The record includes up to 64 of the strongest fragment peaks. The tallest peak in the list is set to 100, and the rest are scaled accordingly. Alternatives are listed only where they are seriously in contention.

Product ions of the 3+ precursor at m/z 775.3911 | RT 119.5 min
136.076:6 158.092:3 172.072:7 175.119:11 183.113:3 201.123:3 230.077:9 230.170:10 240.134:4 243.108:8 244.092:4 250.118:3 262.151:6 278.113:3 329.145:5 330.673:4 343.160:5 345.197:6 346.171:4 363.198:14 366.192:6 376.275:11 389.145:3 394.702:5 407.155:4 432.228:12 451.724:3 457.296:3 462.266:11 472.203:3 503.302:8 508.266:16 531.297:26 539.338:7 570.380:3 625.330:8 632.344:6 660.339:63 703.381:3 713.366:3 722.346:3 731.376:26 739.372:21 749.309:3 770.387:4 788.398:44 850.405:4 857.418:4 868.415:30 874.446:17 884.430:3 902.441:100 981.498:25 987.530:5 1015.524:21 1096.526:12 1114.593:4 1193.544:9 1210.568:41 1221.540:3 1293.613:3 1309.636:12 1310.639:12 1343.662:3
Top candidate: [+229.1629]-DSVEAGNLVNDIENYVTSR
Estimated confidence: 0.99
Mods: a TMT 6/10/11-plex tag on the N-terminus
Theoretical neutral mass: 2323.1495 Da
Mass error: +0.9 ppm
Intensity explained: 90%
Cleavages seen: 18 of 18
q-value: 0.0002
Order taken from the database: none
Matched peaks:
902.441	b7+
660.339	b4+
788.398	b6+
1210.568	y10+
868.415	y7+
531.297	b3+
731.376	b5+
981.498	y8+
1015.524	b8+
739.372	y6+
874.446	a7+
363.198	y3+
1096.526	y9+
1310.639	y11+ isotope
1309.636	y11+
432.228	b2+
175.119	y1+
462.266	y4+
230.170	tag ion
1193.544	y10-NH3+
230.077	int. ND
625.330	y5+
503.302	a3+
243.108	int. AGN
172.072	int. GN
262.151	y2+
345.197	b1+
632.344	a4+
136.076	Imm-Y
343.160	int. NDI
987.530	a8+
329.145	int. VND
850.405	y7-H2O+
244.092	int. EN
407.155	int. ENY
1114.593	b9+
346.171	y3-NH3+
770.387	b6-H2O+
713.366	b5-H2O+
201.123	int. VT
1343.662	b11+
703.381	a5+
158.092	y1-NH3+
884.430	b7-H2O+
472.203	int. NDIE
722.346	y6-NH3+
278.113	int. NY
250.118	int. NY-CO
389.145	int. ENY-H2O
183.113	int. VT-H2O

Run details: The origin of the sample is Drosophila melanogaster. Experimental condition: run type: fraction series; strain: w1118; material: thorax (skeletal muscle), male; mixed conditions: age 1 week and 8 weeks; fraction: 9. Digestion protease: trypsin. Tandem mass spectra were obtained on Orbitrap Fusion by means of HCD fragmentation.